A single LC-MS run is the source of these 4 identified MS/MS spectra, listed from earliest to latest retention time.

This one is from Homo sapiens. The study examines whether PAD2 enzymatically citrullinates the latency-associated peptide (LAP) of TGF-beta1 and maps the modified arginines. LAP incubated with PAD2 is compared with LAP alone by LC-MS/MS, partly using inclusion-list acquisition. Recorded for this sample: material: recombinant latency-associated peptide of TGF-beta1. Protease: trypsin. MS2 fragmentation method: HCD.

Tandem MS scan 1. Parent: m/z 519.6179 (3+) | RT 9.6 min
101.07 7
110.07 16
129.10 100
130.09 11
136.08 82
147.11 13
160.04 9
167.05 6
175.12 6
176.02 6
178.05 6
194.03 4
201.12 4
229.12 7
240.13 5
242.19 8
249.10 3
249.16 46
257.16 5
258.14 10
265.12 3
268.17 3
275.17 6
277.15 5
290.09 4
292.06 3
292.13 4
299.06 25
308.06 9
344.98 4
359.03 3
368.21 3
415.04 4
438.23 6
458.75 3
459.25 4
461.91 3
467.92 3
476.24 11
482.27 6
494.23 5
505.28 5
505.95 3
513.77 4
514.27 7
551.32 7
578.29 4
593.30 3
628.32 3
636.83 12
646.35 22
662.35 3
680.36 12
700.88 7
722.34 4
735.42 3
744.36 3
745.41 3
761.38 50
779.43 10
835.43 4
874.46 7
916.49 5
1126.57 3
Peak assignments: 147.11 (y1 +K), 275.17 (y2 +Q), 438.23 (y3 +Y), 551.32 (y4 +L), 680.36 (y5 +E), 779.43 (y6 +V), 916.49 (y7 +H), 458.75 (y7++), 636.83 (y10++ +VEQ), 700.88 (y11++ +K), 130.09 (y1-NH3), 257.16 (y2-H2O), 258.14 (y2-NH3), 662.35 (y5-H2O), 513.77 (y8-H2O++), 514.27 (y8-NH3++), 578.29 (y9-H2O++), 628.32 (y10-NH3++), 268.17 (b2-NH3), 129.10 (a1), 201.12 (int(VE-CO)), 229.12 (int(VE)), 249.16 (int(LY-CO)), 277.15 (int(LY)), 292.13 (int(YQ)), 494.23 (int(VEQH)), 101.07 (Imm-Q), 110.07 (Imm-H), 136.08 (Imm-Y), 459.25 (y7++ isotope)
Assignment: (+43.01)-LKVEQHVELYQK (prob. 99%)

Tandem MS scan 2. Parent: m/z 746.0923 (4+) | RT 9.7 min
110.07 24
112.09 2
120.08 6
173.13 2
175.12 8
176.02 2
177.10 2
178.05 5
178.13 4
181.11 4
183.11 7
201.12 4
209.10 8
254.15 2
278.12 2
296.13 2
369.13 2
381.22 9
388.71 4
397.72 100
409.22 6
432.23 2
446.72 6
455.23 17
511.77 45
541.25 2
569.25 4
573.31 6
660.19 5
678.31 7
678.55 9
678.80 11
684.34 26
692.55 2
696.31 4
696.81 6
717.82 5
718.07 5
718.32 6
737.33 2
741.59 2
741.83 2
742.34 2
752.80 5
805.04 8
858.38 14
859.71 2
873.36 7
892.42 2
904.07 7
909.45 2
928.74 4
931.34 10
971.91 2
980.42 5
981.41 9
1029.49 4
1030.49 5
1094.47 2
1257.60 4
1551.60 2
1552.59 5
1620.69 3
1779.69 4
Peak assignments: 175.12 (y1 +R), 397.72 (y7++), 909.45 (y8 +N(+0.98)), 455.23 (y8++), 511.77 (y9++ +I), 684.34 (y18+++), 805.04 (y21+++ +SC(+57.02)D), 858.38 (y22+++ +C(+57.02)), 904.07 (y23+++ +H), 678.31 (y23++++), 717.82 (y25++++ +SA), 201.12 (b2 +LS), 409.22 (b4 +AH), 569.25 (b5 +C(+57.02)), 931.34 (b8 +SC(+57.02)D), 752.80 (b13++), 873.36 (b15++ +LQ), 980.42 (b17++ +VD), 1094.47 (b19++ +IN(+0.98)), 573.31 (y5-NH3), 388.71 (y7-H2O++), 892.42 (y8-NH3), 446.72 (y8-NH3++), 183.11 (b2-H2O), 254.15 (b3-H2O), 971.91 (b17-NH3++), 173.13 (a2), 381.22 (a4), 541.25 (a5), 741.59 (precursor-H2O++++), 741.83 (precursor-NH3++++), 181.11 (int(AH-CO)), 209.10 (int(AH)), 278.12 (int(SAH-H2O)), 296.13 (int(SAH)), 369.13 (int(AHC(+57.02))), 110.07 (Imm-H), 112.09 (Imm-R-NH3), 120.08 (Imm-F), 678.55 (y23++++ isotope), 678.80 (y23++++ 2nd isotope), 718.07 (y25++++ isotope), 718.32 (y25++++ 2nd isotope)
Assignment: LSAHC(+57.02)SC(+57.02)DSRDNTLQVDIN(+0.98)GFTTGRR (prob. 90%)

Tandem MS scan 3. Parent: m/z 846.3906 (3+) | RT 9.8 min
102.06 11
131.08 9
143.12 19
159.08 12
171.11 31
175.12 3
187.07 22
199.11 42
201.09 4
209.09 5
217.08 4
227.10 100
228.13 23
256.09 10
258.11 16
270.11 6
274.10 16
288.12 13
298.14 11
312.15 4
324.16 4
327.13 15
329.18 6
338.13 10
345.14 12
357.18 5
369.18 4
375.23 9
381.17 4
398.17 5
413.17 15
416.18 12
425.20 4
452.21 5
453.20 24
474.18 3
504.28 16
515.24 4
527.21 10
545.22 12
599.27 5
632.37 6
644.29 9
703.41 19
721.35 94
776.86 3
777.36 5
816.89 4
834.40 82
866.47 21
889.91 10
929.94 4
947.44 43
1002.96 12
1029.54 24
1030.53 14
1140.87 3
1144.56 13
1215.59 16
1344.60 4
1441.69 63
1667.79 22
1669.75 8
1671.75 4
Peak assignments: 175.12 (y1 +R), 375.23 (y3 +VT), 504.28 (y4 +E), 632.37 (y5 +K), 703.41 (y6 +A), 866.47 (y7 +Y), 1029.54 (y8 +Y), 1144.56 (y9 +D), 1215.59 (y10 +A), 1441.69 (y12 +PE), 721.35 (y12++), 1667.79 (y14 +PE), 834.40 (y14++), 947.44 (y16++ +PE), 171.11 (b2 +VA), 228.13 (b3 +G), 357.18 (b4 +E), 515.24 (b6 +SA), 644.29 (b7 +E), 776.86 (y13-H2O++), 777.36 (y13-NH3++), 889.91 (y15-H2O++), 1002.96 (y17-H2O++), 143.12 (a2), 329.18 (a4), 131.08 (int(SA-CO)), 159.08 (int(SA)), 187.07 (int(GE)), 199.11 (int(EP-CO)), 201.09 (int(AE)), 209.09 (int(EP-H2O)), 217.08 (int(ES)), 227.10 (int(EP)), 256.09 (int(GES-H2O)), 258.11 (int(AGE)), 270.11 (int(ESA-H2O)), 274.10 (int(GES)), 288.12 (int(ESA)), 298.14 (int(AEP)), 324.16 (int(PEP)), 345.14 (int(AGES)), 398.17 (int(YYA)), 413.17 (int(PEAD)), 453.20 (int(EPEP)), 102.06 (Imm-E)
Assignment: VAGESAEPEPEPEADYYAKEVTR (prob. 99%)

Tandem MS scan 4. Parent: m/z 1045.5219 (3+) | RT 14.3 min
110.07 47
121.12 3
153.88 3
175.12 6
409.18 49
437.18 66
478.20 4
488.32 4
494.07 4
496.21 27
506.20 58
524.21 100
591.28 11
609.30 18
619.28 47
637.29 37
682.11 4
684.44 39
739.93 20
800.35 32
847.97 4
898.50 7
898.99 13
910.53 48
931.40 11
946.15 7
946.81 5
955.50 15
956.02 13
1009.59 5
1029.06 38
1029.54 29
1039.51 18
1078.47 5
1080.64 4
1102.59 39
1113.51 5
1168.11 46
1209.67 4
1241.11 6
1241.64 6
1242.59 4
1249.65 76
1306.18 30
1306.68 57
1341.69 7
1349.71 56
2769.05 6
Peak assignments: 175.12 (y1 +R), 488.32 (y4 +LLS), 684.44 (y6 +PV), 910.53 (y8 +PE), 1009.59 (y9 +V), 1080.64 (y10 +A), 1209.67 (y11 +E), 739.93 (y13++ +LR), 847.97 (y15++ +SE), 898.50 (y16++ +T), 955.50 (y17++ +N), 1029.06 (y18++ +F), 1102.59 (y19++ +F), 1168.11 (y20++ +M), 1249.65 (y21++ +Y), 1306.18 (y22++ +I), 1349.71 (y23++ +S), 437.18 (b4), 524.21 (b5 +S), 637.29 (b6 +I), 800.35 (b7 +Y), 931.40 (b8 +M), 1078.47 (b9 +F), 1241.11 (y21-NH3++), 506.20 (b5-H2O), 619.28 (b6-H2O), 409.18 (a4), 496.21 (a5), 609.30 (a6), 1039.51 (precursor-H2O+++), 110.07 (Imm-H), 1306.68 (y22++ isotope)
Assignment: (-17.03)-QSTHSIYMFFNTSELREAVPEPVLLSR (prob. 99%)